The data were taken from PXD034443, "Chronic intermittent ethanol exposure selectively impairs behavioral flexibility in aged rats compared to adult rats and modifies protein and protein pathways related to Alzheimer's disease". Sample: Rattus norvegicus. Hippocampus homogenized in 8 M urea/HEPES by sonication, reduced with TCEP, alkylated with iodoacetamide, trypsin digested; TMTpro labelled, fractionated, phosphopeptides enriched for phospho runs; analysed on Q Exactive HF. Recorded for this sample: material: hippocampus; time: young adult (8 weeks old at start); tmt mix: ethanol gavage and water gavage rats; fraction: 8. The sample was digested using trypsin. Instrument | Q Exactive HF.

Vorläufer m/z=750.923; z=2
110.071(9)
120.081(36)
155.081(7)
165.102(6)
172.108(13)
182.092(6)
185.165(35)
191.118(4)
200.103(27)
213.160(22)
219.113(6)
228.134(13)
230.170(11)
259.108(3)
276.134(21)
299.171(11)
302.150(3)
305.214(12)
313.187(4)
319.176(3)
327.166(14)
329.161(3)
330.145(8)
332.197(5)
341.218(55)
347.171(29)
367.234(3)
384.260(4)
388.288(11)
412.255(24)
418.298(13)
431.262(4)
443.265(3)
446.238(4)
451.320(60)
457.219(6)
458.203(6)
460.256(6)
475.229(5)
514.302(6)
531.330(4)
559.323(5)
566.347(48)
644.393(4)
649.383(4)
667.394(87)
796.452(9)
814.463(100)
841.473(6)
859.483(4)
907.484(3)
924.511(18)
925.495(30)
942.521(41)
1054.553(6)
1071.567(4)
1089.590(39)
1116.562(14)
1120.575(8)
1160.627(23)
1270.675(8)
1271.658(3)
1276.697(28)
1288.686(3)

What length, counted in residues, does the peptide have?
10 amino acid residues.

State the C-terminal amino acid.
K (lysine).

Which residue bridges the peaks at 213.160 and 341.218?
A residue mass of 128.059, that of glutamine (Q), matches the observed gap of 128.058.

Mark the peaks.
| m/z | ion |
|---|---|
| 120.081 | imm F |
| 172.108 | internal QA-CO |
| 185.165 | a2 |
| 191.118 | internal AF-CO |
| 200.103 | internal QA |
| 213.160 | b2 |
| 219.113 | internal AF |
| 228.134 | internal VQ |
| 276.134 | internal FQ |
| 299.171 | internal VQA |
| 305.214 | cleaved tag |
| 341.218 | b3 |
| 347.171 | internal QAF |
| 384.260 | a4 |
| 412.255 | b4 |
| 446.238 | internal VQAF |
| 451.320 | y1 |
| 475.229 | internal QAFQ |
| 531.330 | a5 |
| 559.323 | b5 |
| 566.347 | y2 |
| 649.383 | y3-H2O |
| 667.394 | y3 |
| 796.452 | y4-H2O |
| 814.463 | y4 |
| 924.511 | y5-H2O |
| 925.495 | y5-NH3 |
| 942.521 | y5 |
| 1089.590 | y6 |
| 1160.627 | y7 |
| 1270.675 | y8-H2O |
| 1271.658 | y8-NH3 |
| 1288.686 | y8 |

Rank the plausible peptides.
LVQAFQFTDK(+304.21)
Confidence: 99%
Competing matches: n/a

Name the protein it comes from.
Peroxiredoxin-1 (Prdx1, Q63716), residues 159 to 168; the same sequence is also encoded elsewhere (other genes: 2).

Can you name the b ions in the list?
b2, b3, b4 and b5.